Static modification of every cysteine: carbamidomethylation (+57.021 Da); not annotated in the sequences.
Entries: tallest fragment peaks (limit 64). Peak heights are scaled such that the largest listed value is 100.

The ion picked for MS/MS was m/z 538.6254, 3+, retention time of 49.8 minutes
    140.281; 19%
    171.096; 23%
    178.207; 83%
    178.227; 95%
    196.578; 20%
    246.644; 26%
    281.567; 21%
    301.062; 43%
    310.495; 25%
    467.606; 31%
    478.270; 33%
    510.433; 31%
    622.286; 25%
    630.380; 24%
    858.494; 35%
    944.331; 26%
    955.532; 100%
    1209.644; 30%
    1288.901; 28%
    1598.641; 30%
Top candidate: LATNTSAPDLK[+114.0429]NVR
Est. probability: 60%
Ions assigned: {"y7(2+)": 478.270, "y4": 630.380, "y6": 858.494, "y7": 955.532}

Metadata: Organism of origin: Homo sapiens. The digesting enzyme was trypsin. The measurements used Orbitrap Fusion Lumos as the mass spectrometer and HCD for fragmentation.